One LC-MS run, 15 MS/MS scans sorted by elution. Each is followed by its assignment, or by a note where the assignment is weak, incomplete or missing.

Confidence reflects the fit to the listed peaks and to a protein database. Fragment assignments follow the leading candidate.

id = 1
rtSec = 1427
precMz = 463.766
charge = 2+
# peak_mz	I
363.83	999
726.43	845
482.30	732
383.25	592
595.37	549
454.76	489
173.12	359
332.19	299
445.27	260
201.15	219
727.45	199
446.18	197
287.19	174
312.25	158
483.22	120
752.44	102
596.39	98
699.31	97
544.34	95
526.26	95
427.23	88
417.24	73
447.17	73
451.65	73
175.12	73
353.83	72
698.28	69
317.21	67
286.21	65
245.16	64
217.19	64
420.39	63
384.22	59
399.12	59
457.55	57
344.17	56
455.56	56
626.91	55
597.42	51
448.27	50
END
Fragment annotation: 175.12 = y1+, 312.25 = y2+, 383.25 = y3+, 482.30 = y4+, 595.37 = y5+, 726.43 = y6+, 363.83 = y6++, 420.39 = y7++, 201.15 = b2+, 332.19 = b3+, 445.27 = b4+, 544.34 = b5+, 752.44 = b7+, 427.23 = b4-H2O+, 526.26 = b5-H2O+, 173.12 = a2+, 417.24 = a4+, 454.76 = precursor-H2O++, 384.22 = y3+ iso1, 483.22 = y4+ iso1, 596.39 = y5+ iso1, 727.45 = y6+ iso1
Match: SIMLVAHR (99%)

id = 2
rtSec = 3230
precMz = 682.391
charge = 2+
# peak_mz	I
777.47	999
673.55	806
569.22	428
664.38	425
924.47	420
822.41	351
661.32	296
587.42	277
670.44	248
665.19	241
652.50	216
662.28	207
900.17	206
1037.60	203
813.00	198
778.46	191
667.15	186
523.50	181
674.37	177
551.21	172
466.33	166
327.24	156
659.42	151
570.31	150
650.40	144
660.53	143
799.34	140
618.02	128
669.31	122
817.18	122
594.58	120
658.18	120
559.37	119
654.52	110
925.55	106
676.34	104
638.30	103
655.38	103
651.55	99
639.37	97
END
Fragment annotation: 777.47 = y7+, 924.47 = y8+, 1037.60 = y9+, 569.22 = y10++, 327.24 = b3+, 587.42 = b5+, 559.37 = a5+, 673.55 = precursor-H2O++, 778.46 = y7+ iso1, 925.55 = y8+ iso1
Match: LNVLFPPHTTPK (70%) or something else (30%)

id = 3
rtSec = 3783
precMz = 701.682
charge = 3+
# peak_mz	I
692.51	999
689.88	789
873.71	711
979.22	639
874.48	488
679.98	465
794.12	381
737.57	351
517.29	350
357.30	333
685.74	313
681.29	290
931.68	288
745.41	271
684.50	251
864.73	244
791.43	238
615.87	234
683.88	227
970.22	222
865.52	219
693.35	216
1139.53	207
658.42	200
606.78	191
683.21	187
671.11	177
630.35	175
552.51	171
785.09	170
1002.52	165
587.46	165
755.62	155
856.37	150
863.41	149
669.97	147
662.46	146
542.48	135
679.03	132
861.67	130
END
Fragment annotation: 357.30 = y3+, 517.29 = y4+, 630.35 = y5+, 745.41 = y6+, 1002.52 = y8+, 552.51 = y9++, 931.68 = y16++, 615.87 = b11++, 679.98 = b12++, 737.57 = b13++, 794.12 = b14++, 979.22 = b17++, 856.37 = y7-NH3+, 606.78 = b11-H2O++, 785.09 = b14-H2O++, 970.22 = b17-H2O++, 542.48 = b5+ or b10-H2O++, 873.71 = y7+ or b15++
Match: LQGKDLN[+0.9840]ETTEQDLC[+57.0215]PLK (65%) or LQGKDLNETTEQ[+0.9840]DLC[+57.0215]PLK (15%) or something else (20%)

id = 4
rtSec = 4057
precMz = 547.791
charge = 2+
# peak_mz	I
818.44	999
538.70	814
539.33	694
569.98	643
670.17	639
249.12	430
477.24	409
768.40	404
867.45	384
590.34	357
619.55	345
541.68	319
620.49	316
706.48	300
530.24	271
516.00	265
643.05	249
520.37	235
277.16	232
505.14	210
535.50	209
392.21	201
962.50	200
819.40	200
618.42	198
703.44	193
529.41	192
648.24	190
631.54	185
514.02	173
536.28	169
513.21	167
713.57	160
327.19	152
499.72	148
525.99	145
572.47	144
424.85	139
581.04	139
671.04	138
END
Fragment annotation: 477.24 = y4+, 590.34 = y5+, 703.44 = y6+, 818.44 = y7+, 277.16 = b2+, 392.21 = b3+, 505.14 = b4+, 618.42 = b5+, 962.50 = b8+, 249.12 = a2+, 538.70 = precursor-H2O++, 819.40 = y7+ iso1
Match: YLDLLKDTN (99%)

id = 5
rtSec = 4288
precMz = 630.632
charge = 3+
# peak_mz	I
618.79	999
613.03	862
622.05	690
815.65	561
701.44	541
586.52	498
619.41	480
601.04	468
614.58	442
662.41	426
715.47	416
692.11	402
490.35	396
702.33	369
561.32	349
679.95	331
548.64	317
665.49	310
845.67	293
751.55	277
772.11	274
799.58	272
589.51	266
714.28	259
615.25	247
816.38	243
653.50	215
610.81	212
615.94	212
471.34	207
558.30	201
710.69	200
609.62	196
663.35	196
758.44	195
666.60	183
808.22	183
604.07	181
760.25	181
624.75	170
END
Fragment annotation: 490.35 = y4+, 561.32 = y5+, 662.41 = y6+, 710.69 = y13++, 471.34 = b4+, 558.30 = b5+, 665.49 = b12++, 751.55 = b14++, 808.22 = b15++, 714.28 = b7-H2O+, 624.75 = precursor-H2O+++, 663.35 = y6+ iso1
Match: LEN[+0.9840]LSSSEM[+15.9949]GYTATLTR (65%) or something else (35%)

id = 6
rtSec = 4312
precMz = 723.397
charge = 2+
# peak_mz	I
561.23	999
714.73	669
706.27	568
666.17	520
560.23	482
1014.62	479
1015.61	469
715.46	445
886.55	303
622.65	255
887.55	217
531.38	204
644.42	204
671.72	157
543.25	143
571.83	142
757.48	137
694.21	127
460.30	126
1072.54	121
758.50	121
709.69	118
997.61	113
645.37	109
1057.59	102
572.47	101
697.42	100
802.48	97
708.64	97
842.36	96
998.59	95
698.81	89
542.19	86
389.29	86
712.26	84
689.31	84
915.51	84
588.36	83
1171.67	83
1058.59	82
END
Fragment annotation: 389.29 = y3+, 460.30 = y4+, 531.38 = y5+, 644.42 = y6+, 757.48 = y7+, 886.55 = y8+, 1014.62 = y9+, 571.83 = y10++, 622.65 = y11++, 666.17 = y12++, 560.23 = b5+, 689.31 = b6+, 802.48 = b7+, 915.51 = b8+, 1057.59 = b10+, 997.61 = y9-NH3+, 542.19 = b5-H2O+, 543.25 = b5-NH3+, 714.73 = precursor-H2O++, 645.37 = y6+ iso1, 887.55 = y8+ iso1, 1058.59 = b10+ iso1
Match: N[+0.9840]STKQEILAALEK (70%) or NSTKQ[+0.9840]EILAALEK (25%)

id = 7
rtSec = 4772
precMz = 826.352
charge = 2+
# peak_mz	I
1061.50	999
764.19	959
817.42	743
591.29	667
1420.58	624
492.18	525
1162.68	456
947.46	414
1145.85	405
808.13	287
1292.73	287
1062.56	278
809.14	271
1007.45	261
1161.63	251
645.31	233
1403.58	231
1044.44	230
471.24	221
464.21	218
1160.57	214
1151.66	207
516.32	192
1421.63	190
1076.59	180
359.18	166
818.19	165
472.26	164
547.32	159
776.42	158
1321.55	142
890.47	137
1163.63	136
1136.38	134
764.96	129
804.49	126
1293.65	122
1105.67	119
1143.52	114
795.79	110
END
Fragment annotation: 516.32 = y5+, 645.31 = y6+, 776.42 = y7+, 890.47 = y8+, 947.46 = y9+, 1061.50 = y10+, 1160.57 = y11+, 492.18 = b4+, 591.29 = b5+, 1007.45 = b9+, 1136.38 = b10+, 1321.55 = b12+, 1044.44 = y10-NH3+, 1143.52 = y11-NH3+, 464.21 = a4+, 1403.58 = b13-NH3+ or y13-NH3+, 1420.58 = y13+ or b13+, 817.42 = precursor-H2O++, 1062.56 = y10+ iso1
Match: C[+57.0215]AN[-17.0265]YVNGNMENAVGR (65%) or something else (35%)

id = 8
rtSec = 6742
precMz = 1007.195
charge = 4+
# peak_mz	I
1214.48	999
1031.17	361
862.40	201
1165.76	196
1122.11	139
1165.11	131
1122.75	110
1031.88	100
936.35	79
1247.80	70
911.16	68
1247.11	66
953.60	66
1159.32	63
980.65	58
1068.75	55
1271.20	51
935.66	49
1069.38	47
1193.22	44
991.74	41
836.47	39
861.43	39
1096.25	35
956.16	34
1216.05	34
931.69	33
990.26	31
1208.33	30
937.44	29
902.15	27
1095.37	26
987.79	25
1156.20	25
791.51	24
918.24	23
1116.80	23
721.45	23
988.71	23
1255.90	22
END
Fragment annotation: 1031.17 = y26+++, 1122.11 = y28+++, 1165.11 = y29+++, 936.35 = b8+, 937.44 = b8+ iso1
Match: DTAVFEC[+57.0215]LPQHAM[+15.9949]FGN[+0.9840]DTITC[+57.0215]TTHGN[+0.9840]WTKLPEC[+57.0215]R (25%) or DTAVFEC[+57.0215]LPQ[+0.9840]HAM[+15.9949]FGN[+0.9840]DTITC[+57.0215]TTHGNWTKLPEC[+57.0215]R (10%) or DTAVFEC[+57.0215]LPQ[+0.9840]HAM[+15.9949]FGNDTITC[+57.0215]TTHGN[+0.9840]WTKLPEC[+57.0215]R (10%) or something else (55%)

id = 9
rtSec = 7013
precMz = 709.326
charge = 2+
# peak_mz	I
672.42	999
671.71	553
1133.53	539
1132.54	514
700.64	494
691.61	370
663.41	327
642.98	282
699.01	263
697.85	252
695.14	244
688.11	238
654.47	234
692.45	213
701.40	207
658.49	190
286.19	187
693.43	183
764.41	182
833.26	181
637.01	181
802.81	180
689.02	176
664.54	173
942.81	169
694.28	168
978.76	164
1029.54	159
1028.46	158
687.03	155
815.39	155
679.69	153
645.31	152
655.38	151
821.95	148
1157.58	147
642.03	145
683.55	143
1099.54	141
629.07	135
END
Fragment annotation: 764.41 = y7+, 1132.54 = y11+, 286.19 = b3+, 654.47 = b7+, 1028.46 = b10+, 1099.54 = b11+, 700.64 = precursor-H2O++
Match: DVAPGTLC[+57.0215]DVAGWG (70%) or something else (30%)

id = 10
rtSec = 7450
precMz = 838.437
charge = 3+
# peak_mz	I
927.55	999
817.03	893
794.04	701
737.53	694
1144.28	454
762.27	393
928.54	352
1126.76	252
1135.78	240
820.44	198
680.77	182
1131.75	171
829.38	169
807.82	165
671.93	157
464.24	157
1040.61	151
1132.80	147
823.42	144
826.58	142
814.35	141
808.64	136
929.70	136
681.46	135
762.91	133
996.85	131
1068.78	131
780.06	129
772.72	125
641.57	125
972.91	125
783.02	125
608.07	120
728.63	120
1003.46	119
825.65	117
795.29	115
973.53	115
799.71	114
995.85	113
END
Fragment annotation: 927.55 = y9+, 464.24 = y9++, 1040.61 = y10+, 829.38 = y15++, 972.91 = y18++, 1144.28 = y21++, 671.93 = b12++, 737.53 = b13++, 794.04 = b14++, 1135.78 = b21++, 1126.76 = b21-H2O++
Match: IINDLAN[+0.9840]TSHVYMLPN[+0.9840]GTLSIPK (45%) or IIN[+0.9840]DLANTSHVYMLPN[+0.9840]GTLSIPK (40%) or something else (15%)

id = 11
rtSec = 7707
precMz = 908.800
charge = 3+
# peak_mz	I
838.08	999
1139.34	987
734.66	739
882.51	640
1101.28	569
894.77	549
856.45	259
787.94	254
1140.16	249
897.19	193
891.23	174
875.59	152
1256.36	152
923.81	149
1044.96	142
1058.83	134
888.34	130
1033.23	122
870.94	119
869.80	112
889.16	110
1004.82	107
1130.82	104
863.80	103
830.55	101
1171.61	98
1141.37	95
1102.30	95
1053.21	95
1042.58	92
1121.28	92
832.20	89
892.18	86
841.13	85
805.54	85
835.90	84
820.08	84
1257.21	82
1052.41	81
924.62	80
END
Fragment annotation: 830.55 = y7+, 1171.61 = y10+, 1033.23 = y18++, 1139.34 = y20++, 1256.36 = y22++, 838.08 = y22+++, 875.59 = b8+, 1004.82 = b18++, 882.51 = b16-H2O++
Match: [+43.0058]-AVPHPDSQPDTIDHDLLLLQLSEK (35%) or something else (65%)

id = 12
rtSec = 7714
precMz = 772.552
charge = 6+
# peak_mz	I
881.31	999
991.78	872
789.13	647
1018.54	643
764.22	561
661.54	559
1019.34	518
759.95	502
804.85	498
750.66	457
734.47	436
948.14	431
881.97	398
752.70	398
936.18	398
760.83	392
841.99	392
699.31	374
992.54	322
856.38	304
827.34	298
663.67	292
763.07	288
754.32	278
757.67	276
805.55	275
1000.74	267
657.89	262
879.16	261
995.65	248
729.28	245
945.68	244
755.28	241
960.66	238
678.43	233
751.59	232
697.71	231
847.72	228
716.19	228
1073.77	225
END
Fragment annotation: 827.34 = y7+, 879.16 = y15++, 960.66 = y16++, 804.85 = y20+++, 881.31 = y22+++, 1018.54 = y26+++, 764.22 = b6+, 789.13 = b13++, 945.68 = b16++
Match: HLRDEIQVN[+0.9840]KTQIPDTVTQYSELYHDFTTTQVGMHDIVR with an M+1 precursor (35%) or HLRDEIQVNKTQ[+0.9840]IPDTVTQYSELYHDFTTTQVGMHDIVR with an M+1 precursor (10%) or something else (55%)

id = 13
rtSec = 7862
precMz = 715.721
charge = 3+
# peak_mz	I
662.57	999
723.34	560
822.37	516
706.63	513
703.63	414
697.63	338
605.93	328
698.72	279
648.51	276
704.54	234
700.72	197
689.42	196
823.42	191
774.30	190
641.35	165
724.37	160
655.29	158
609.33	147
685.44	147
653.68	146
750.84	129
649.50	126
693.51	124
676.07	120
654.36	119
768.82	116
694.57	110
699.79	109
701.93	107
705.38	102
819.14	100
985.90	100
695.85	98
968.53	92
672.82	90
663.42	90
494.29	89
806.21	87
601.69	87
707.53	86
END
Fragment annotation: 494.29 = y4+, 609.33 = y5+, 723.34 = y6+, 822.37 = y7+, 655.29 = b6+, 968.53 = b9+, 605.93 = b11++, 662.57 = b12++, 768.82 = b14++, 724.37 = y6+ iso1, 823.42 = y7+ iso1
Match: LAGYLHTLVQNLVNN[+0.9840]GYVR (95%)

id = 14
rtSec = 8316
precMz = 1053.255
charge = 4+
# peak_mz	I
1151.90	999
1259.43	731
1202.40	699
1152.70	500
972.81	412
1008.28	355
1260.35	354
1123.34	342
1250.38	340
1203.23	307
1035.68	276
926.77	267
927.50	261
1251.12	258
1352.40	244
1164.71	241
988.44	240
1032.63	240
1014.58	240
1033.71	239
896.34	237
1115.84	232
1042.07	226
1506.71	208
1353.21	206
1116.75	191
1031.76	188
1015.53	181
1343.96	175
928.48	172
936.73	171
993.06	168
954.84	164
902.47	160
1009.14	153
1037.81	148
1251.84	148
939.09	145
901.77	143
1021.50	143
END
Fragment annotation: 1123.34 = y19++, 1151.90 = y20++, 1259.43 = y22++, 988.44 = y25+++, 1164.71 = y30+++, 1032.63 = b9+, 1506.71 = b13+, 1014.58 = b9-H2O+, 1202.40 = y31+++ or y21++, 1015.53 = b9-H2O+ iso1
Match: YFAHSILTVSEEEWNTGETYTC[+57.0215]VVAHEALPN[+0.9840]RVTER (20%) or YFAHSILTVSEEEWNTGETYTC[+57.0215]VVAHEALPNRVTER with an M+1 precursor (10%) or YFAHSILTVSEEEWN[+0.9840]TGETYTC[+57.0215]VVAHEALPNRVTER (10%) or something else (60%)

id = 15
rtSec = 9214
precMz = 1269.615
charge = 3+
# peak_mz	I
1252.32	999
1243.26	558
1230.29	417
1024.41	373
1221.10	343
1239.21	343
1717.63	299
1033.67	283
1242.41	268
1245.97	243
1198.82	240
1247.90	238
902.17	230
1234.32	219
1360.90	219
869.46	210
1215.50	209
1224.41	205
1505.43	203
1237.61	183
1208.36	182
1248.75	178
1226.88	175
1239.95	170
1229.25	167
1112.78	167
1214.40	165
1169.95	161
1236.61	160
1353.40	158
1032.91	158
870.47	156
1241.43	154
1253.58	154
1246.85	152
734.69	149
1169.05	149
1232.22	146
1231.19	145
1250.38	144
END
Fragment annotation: no ion series assigned
Match: no peptide assigned

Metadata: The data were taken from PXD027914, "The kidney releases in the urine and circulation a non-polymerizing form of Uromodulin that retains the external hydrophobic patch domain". This sample is of Homo sapiens origin. Conditions of this sample: method: Orbitrap Fusion Lumos, trypsin digest, CID. Enzyme used for proteolysis: trypsin. Which fragmentation method? CID. Fragment tolerance: 0.5 m/z.